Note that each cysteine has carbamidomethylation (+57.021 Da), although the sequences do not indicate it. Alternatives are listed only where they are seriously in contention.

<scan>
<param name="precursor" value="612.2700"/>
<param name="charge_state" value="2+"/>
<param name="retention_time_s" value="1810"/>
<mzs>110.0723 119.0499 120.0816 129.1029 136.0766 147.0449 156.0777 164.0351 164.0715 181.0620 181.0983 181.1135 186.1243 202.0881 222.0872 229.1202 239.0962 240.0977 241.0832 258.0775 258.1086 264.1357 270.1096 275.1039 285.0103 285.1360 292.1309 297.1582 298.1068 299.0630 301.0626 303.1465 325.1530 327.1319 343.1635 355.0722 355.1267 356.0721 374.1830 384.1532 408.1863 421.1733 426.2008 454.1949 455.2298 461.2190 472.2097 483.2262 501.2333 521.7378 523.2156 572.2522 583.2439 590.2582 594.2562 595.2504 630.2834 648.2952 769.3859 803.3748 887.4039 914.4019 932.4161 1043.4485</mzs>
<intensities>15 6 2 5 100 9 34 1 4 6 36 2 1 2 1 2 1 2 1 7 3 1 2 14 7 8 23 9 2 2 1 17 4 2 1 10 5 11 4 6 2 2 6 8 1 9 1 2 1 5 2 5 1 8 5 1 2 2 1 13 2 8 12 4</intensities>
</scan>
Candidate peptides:
#1 YQEGGVESAFH 99%
Molecular formula: C54H74N14O19; Calculated monoisotopic mass: 1222.5255 Da; Mass error: -0.0 ppm; Protein match: Macrophage-capping protein (CAPG, P40121); Protein's organism: Homo sapiens; Order not fixed by the main ion series: Y1-Q2, G4-V6
Matched peaks:
* 136.0766 = imm(Y)
* 156.0777 = y1
* 292.1309 = b2
* 303.1465 = y2
* 110.0723 = imm(H)
* 275.1039 = b2-NH3
* 803.3748 = y8
* 932.4161 = y9
* 461.2190 = y4
* 590.2582 = y5
* 914.4019 = y9-H2O
* 285.1360 = y2-H2O
* 572.2522 = y5-H2O
* 521.7378 = y10-H2O++
* 1043.4485 = y10-NH3
* 374.1830 = y3
* 258.1086 = internal QE
* 240.0977 = internal QE-H2O
* 229.1202 = internal VE
* 120.0816 = imm(F)
* 421.1733 = b3
* 343.1635 = internal EGGV
* 264.1357 = a2

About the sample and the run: Sample species: Homo sapiens. Fragment ions were generated by HCD.